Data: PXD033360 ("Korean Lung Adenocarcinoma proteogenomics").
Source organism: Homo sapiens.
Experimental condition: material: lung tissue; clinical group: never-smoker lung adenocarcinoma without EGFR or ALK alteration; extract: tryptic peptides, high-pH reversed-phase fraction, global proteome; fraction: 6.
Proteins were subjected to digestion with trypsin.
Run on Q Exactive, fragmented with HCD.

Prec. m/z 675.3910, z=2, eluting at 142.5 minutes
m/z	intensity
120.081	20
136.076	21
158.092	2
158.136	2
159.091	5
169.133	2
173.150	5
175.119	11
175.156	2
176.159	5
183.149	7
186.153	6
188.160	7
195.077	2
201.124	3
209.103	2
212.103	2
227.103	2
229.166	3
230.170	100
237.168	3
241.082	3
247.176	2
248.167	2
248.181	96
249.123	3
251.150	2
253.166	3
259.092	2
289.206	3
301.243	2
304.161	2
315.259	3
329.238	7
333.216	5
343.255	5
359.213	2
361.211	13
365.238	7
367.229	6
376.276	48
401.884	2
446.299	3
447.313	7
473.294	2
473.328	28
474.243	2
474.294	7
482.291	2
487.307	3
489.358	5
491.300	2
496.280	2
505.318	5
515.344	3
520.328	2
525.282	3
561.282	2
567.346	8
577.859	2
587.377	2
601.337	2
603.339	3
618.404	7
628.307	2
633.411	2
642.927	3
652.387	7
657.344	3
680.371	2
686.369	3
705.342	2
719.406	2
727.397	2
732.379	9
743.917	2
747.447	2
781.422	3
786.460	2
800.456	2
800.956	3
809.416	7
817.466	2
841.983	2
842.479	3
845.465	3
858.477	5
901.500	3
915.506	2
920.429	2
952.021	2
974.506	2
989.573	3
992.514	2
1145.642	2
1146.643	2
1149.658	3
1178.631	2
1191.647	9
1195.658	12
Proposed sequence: (+229.16)-MELEIEK(+229.16)
P(correct): 0.70
Lower-ranked matches: (+229.16)-MLEEIEK(+229.16) (0.20)
Peaks accounted for for the first candidate: tag ion 230.170, a(1) 333.216, b(1) 361.211, y(1) 376.276, y(2)-H2O 487.307, y(2) 505.318, b(3) 603.339, y(3) 618.404, b(4) 732.379, y(4) 747.447, a(5) 817.466, b(5) 845.465, b(6) 974.506, y(6) 989.573